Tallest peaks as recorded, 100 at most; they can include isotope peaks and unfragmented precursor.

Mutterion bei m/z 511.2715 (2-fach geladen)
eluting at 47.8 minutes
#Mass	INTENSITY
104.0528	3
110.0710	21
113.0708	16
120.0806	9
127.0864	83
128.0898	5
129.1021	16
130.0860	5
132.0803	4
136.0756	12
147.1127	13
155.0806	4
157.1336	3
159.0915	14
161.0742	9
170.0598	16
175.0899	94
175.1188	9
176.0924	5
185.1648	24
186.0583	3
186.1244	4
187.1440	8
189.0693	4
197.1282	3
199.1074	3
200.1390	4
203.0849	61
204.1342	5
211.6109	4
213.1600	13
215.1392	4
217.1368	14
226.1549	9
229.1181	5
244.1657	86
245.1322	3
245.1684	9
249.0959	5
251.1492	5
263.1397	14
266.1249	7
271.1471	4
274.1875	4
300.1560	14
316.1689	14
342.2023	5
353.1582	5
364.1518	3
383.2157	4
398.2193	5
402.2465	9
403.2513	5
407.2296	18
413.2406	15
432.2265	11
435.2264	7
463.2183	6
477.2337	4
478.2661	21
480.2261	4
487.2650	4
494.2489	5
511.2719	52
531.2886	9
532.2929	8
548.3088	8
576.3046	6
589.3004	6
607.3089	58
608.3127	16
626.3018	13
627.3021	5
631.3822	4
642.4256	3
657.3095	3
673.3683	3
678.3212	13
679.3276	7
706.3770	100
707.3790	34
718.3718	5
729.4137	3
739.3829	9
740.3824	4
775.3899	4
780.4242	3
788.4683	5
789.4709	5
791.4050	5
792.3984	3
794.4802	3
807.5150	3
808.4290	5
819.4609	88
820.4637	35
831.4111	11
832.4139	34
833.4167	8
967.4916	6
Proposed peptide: AMIVEAYPK
Match probability: 0.99
Calculated monoisotopic mass: 1020.5314 Da | Bond coverage: 7 of 8 | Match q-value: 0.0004 | Order not shown by the fragments: A1-M2
Ions assigned: y1 at 147.1127; y2 at 244.1657; y3 at 407.2296; y4 at 478.2661; y5 at 607.3089; y6 at 706.3770; y7 at 819.4609; b2 at 203.0849; b3 at 316.1689; y1-18 at 129.1021; y1-17 at 130.0860; y2-18 at 226.1549; y5-18 at 589.3004; a2 at 175.0899; precursor^2 at 511.2719; internal IV-28 at 185.1648; internal IV at 213.1600; internal MI-28 at 217.1368; internal VE at 229.1181; internal MI at 245.1322; internal VEA at 300.1560; internal IVE at 342.2023; internal EAY at 364.1518; internal IVEA at 413.2406; internal VEAY at 463.2183; imm. M at 104.0528; imm. Y at 136.0756; a2 iso1 at 176.0924; y2 iso1 at 245.1684; y5 iso1 at 608.3127; y6 iso1 at 707.3790; y7 iso1 at 820.4637

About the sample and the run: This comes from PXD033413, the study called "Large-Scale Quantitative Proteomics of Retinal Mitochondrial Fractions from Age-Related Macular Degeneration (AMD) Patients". The sample was obtained from Homo sapiens. Sample details: material: retinal pigment epithelium, organelle-enriched fraction; clinical group: no AMD (Minnesota Grading System stage 1). The peptides come from proteins digested with trypsin. Run on Orbitrap Fusion Lumos.